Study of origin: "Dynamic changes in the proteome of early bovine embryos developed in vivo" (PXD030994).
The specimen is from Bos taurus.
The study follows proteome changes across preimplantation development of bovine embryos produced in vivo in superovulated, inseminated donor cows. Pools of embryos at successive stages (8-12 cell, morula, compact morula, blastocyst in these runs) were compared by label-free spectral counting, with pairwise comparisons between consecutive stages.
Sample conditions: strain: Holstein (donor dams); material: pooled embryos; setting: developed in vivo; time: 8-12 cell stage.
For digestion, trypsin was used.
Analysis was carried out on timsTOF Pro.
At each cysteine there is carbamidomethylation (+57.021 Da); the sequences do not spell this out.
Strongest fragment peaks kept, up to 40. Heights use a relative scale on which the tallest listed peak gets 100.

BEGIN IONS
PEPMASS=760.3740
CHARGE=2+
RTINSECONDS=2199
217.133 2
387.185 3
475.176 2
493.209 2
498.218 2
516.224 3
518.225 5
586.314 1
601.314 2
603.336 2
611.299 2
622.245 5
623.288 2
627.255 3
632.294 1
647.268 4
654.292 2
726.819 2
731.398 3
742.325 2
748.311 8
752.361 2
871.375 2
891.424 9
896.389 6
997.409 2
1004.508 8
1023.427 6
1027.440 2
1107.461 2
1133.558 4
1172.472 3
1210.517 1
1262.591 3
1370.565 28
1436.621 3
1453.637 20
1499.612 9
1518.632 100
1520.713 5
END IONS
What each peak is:
* 387.185 = b4
* 498.218 = b5-H2O
* 516.224 = b5
* 586.314 = y5-NH3
* 603.336 = y5
* 611.299 = b6-H2O
* 623.288 = y10-NH3++
* 731.398 = y6
* 891.424 = y7
* 1004.508 = y8
* 1133.558 = y9
* 1262.591 = y10
ID: GSIEELCQNQTIK
Probability correct: 0.99
PTMs: only the fixed ones | Molecular formula: C62H106N18O24S | Error: -0.9 ppm | Backbone bonds with an ion: 6 of 12 | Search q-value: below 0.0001 | From protein: Long-chain-fatty-acid--CoA ligase (ACSL5, A0AAA9U1A1) | Position in protein: 637-649 | Organism: Bos taurus | Order not fixed by the main ion series: G1-I3, N9-K13